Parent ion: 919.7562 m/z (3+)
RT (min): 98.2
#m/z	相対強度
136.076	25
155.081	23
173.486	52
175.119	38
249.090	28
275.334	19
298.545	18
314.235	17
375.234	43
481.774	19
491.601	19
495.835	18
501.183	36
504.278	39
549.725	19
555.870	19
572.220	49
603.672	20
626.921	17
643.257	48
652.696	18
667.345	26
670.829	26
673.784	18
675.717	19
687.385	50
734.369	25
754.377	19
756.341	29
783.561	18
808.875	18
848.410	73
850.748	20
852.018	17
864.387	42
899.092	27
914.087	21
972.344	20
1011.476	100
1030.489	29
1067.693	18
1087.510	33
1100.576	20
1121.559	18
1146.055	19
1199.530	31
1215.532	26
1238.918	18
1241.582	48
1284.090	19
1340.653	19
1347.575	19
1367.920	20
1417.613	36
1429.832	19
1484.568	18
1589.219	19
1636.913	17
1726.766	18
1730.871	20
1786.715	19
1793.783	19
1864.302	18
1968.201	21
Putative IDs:
- KFEVYSFEGPGVAMGM(+15.99)YNTEESIR	tentative, 60%
- KFEVYSFEGPGVAM(+15.99)GMYNTEESIR	tentative, 40%
Source protein: Isocitrate dehydrogenase [NADP] (CHLRE_04g214500v5, A0A2K3DTT8)
Organism: Chlamydomonas reinhardtii
Observed mass: 2756.247 Da
Annotated peaks (first sequence):
1011.476 y8
848.410 y7
1241.582 b11
375.234 y3
864.387 y16++
504.278 b4
175.119 y1
1417.613 y12
1087.510 b9
1030.489 b8
670.829 b12++
1215.532 y10
667.345 b5
734.369 y6
136.076 imm(Y)
155.081 internal-GP
914.087 p-NH3+++
754.377 b6
1340.653 b12
673.784 y11++

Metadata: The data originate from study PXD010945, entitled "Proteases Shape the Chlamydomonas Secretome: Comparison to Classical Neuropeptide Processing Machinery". Species: Chlamydomonas reinhardtii. The sample: material: soluble secretome of mating gametes; extract: SDS-PAGE gel slice, tryptic digest. The enzyme used for digestion was trypsin. The experiment used Orbitrap Fusion as its mass spectrometer.